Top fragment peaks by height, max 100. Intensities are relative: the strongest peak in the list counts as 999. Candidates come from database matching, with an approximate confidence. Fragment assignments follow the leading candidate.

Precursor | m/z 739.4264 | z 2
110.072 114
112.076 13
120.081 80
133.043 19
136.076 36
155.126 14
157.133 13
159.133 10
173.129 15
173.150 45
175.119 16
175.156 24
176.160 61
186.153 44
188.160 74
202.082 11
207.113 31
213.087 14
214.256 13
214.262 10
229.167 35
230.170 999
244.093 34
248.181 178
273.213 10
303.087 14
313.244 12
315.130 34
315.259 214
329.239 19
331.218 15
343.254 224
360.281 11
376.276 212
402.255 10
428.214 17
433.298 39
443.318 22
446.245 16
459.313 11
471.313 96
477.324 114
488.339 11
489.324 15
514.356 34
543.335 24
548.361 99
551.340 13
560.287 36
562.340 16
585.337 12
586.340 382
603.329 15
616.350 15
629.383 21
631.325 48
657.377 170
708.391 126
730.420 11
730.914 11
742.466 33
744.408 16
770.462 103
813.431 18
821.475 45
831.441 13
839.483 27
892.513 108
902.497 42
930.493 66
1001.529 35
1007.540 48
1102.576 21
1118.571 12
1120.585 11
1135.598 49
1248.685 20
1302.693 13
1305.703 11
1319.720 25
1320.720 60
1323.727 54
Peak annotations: intact tag at 230.17; b3 at 586.34; b1 at 343.25; a1 at 315.26; y1 at 376.28; b4 at 657.38; y4 at 708.39; y2 at 477.32; y6 at 892.51; b5 at 770.46; y3 at 548.36; b2 at 471.31; b6 at 930.49; y8 at 1135.60; y7 at 1007.54; y5 at 821.48; a6 at 902.50; b7 at 1001.53; int(QD) at 244.09; int(QDA) at 315.13; a5 at 742.47; a2 at 443.32; b8 at 1102.58; a4 at 629.38; Imm-C(cam) at 133.04; int(QDAL) at 428.21; y8-NH3 at 1118.57; prec-NH3 2+ at 730.91; prec-H2O 2+ at 730.42; y2-H2O at 459.31
Match: [TMT6plex]-IQDALC[Carbamidomethyl]ATK[TMT6plex]
Confidence: 99%
Calculated monoisotopic mass: 1476.8376 Da | Precursor error: +0.4 ppm | Share of listed intensity explained: 69% | Bonds covered: 8 of 8 | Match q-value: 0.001 | Organism: Plasmodium falciparum | Precursor neutral mass: 1476.838 Da | Order taken from the database: none

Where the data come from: Organism of origin: Plasmodium falciparum. Experimental condition: run type: fraction series; material: live cells; treatment: SC83288 dose series and vehicle (DMSO); thermal challenge temperature: 37 °C; TMT channels: 10-point SC83288 concentration range and DMSO; fraction: 8. The proteins underwent trypsin digestion. Run on Q Exactive, fragmented with HCD.